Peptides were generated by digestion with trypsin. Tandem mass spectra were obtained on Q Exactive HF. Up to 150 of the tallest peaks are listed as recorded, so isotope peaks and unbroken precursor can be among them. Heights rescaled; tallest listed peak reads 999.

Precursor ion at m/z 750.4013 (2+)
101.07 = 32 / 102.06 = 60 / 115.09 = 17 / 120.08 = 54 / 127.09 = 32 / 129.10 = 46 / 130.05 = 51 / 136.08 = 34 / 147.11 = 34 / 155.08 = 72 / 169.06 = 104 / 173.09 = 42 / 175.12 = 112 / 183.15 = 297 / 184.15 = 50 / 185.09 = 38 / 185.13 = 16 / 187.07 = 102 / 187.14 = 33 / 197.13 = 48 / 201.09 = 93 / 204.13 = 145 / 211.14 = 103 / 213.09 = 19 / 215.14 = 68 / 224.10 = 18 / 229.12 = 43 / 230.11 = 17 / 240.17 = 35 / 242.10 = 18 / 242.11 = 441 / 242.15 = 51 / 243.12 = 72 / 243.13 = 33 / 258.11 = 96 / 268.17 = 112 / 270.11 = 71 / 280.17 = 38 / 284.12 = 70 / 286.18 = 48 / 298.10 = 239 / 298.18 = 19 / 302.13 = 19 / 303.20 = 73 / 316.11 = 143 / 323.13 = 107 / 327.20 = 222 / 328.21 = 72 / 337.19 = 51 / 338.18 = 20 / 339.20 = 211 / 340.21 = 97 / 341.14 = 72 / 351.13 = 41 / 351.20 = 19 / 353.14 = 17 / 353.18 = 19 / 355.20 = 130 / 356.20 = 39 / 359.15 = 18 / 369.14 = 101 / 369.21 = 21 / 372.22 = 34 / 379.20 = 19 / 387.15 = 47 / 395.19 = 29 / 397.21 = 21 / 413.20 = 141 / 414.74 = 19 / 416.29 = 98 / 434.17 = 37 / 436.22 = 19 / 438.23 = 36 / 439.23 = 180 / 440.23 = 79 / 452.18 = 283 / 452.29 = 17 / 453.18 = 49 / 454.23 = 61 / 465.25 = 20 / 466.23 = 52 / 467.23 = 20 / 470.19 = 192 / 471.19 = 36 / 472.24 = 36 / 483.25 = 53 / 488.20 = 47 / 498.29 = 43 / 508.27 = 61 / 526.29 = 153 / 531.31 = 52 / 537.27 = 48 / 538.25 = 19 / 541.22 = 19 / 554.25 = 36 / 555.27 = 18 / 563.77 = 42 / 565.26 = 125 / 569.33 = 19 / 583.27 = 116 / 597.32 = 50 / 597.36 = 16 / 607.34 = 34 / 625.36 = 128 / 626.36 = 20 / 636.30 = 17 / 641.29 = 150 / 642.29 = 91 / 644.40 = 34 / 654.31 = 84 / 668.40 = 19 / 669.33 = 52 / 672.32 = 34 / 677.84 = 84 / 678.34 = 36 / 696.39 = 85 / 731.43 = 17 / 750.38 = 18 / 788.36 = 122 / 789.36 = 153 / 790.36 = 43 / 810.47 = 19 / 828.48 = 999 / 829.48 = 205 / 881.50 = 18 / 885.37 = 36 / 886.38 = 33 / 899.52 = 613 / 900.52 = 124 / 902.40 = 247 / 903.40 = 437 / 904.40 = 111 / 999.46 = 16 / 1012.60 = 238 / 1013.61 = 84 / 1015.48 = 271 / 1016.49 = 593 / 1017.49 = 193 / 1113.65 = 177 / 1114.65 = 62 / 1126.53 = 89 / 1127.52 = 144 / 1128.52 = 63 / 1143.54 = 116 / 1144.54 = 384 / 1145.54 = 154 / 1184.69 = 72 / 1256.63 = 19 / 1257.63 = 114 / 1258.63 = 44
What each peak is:
  102.06 a1
  129.10 y1-H2O
  147.11 y1
  169.06 b2-H2O
  187.07 b2
  204.13 y2
  258.11 internal GEA
  280.17 internal PSL-H2O
  284.12 internal EAT-H2O
  286.18 y3-NH3
  298.10 b3-H2O
  298.18 internal PSL
  302.13 internal EAT
  303.20 y3
  316.11 b3
  359.15 a4
  369.14 b4-H2O
  369.21 internal LAPS
  387.15 b4
  413.20 internal PSLD
  414.74 y8++
  416.29 y4
  470.19 b5-H2O
  471.19 b5-H2O isotope
  488.20 b5
  498.29 y10-NH3++
  526.29 internal PSLDL
  531.31 y5
  583.27 b6-H2O
  625.36 internal PSLDLV
  626.36 internal PSLDLV isotope
  644.40 y6
  654.31 b7-H2O
  672.32 b7
  731.43 y7
  810.47 y8-H2O
  828.48 y8
  829.48 y8 isotope
  881.50 y9-H2O
  899.52 y9
  900.52 y9 isotope
  1012.60 y10
  1013.61 y10 isotope
  1113.65 y11
  1114.65 y11 isotope
  1184.69 y12
Best candidate: EGEATLAPSLDLVGK (0.99)
Monoisotopic mass: 1498.7879 Da | Error: +0.1 ppm | Intensity explained: 38% | Order not shown by the fragments: E1-G2
Likely interfering peptide: SGPLQLNFSDTYR [z=2] - y1 175.12, b3 242.11, y2 338.18, b4 355.20, y3 439.23, b5 483.25, y4 554.25, y5 641.29, y6 788.36, y7 902.40, y8 1015.48, y9 1143.54, y10 1256.63